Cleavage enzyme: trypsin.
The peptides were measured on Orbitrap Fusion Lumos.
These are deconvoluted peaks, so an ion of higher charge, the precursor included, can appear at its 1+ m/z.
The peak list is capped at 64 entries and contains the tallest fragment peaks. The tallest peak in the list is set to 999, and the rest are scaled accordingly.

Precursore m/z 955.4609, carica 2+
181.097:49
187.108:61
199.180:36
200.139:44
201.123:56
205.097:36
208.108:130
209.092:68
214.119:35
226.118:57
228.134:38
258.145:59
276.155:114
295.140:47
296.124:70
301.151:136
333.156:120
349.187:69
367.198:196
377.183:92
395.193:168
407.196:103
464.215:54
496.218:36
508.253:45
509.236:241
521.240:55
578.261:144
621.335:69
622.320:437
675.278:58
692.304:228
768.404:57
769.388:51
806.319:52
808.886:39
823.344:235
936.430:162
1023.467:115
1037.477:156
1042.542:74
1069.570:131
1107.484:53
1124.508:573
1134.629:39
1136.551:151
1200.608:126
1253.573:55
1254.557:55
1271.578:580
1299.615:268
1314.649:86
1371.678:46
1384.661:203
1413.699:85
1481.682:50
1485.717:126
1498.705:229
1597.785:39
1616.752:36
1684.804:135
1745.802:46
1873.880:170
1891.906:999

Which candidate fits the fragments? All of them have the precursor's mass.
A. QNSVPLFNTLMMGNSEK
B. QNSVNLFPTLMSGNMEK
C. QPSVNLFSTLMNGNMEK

C: QPSVNLFSTLMNGNMEK.

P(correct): 99%
Assignments: internal SV 187.11 | internal NL-CO 200.14 | b2-H2O 208.11 | b2-NH3 209.09 | internal VN 214.12 | b2 226.12 | internal NL 228.13 | y2-H2O 258.15 | y2 276.16 | b3-H2O 295.14 | b3-NH3 296.12 | internal SVN 301.15 | b4-NH3 395.19 | y3 407.20 | b5-H2O 508.25 | b5-NH3 509.24 | y4 521.24 | y5 578.26 | b6-H2O 621.34 | b6-NH3 622.32 | y6-NH3 675.28 | y6 692.30 | b7-H2O 768.40 | b7-NH3 769.39 | y7-NH3 806.32 | y7 823.34 | y8 936.43 | y9 1037.48 | b10-H2O 1069.57 | y10-NH3 1107.48 | y10 1124.51 | b11-H2O 1200.61 | y11-H2O 1253.57 | y11-NH3 1254.56 | y11 1271.58 | b12-H2O 1314.65 | b13-H2O 1371.68 | y12 1384.66 | y13-NH3 1481.68 | b14-H2O 1485.72 | y13 1498.71 | y14 1597.79 | b15-H2O 1616.75 | y15 1684.80 | b16-H2O 1745.80